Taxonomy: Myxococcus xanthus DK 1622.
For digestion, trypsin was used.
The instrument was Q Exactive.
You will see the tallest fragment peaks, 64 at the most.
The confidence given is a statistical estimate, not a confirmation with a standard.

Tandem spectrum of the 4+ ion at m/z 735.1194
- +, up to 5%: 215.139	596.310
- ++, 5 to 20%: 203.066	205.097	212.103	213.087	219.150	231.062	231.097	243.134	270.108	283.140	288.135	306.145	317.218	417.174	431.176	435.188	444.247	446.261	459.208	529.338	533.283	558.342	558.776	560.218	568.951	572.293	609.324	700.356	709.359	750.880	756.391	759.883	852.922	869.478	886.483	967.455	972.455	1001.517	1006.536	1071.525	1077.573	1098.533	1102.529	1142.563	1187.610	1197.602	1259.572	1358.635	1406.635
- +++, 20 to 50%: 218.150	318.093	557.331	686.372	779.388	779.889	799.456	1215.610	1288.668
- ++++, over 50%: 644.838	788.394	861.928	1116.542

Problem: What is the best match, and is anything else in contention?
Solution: KVSEIELSDDVFGTEPNAHLFYEVAK (0.99)

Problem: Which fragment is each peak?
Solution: 203.07 int. SD, 205.10 int. FG, 212.10 int. PN, 213.09 int. TE-18, 215.14 int. EI-28, 218.15 y2, 231.06 int. DD, 231.10 int. TE, 243.13 int. EI, 283.14 int. PNA, 288.14 int. FGT-18, 306.15 int. FGT, 317.22 y3, 318.09 int. SDD, 431.18 int. LSDD, 435.19 int. FGTE, 444.25 b4, 446.26 y4, 459.21 int. SEIE, 529.34 a5, 533.28 int. PNAHL, 557.33 b5, 558.78 b10^2, 596.31 y10^2, 609.32 y5, 644.84 y11^2, 686.37 b6, 700.36 y12-18^2, 709.36 y12^2, 750.88 y13-18^2, 756.39 y6, 759.88 y13^2, 779.39 y14-18^2, 779.89 y14-18^2 iso1, 788.39 y14^2, 799.46 b7, 852.92 y15-18^2, 861.93 y15^2, 869.48 y7, 886.48 b8, 1001.52 b9, 1006.54 y8, 1077.57 y9, 1098.53 b10-18, 1116.54 b10, 1187.61 a11, 1197.60 b11-18, 1215.61 b11, 1288.67 y11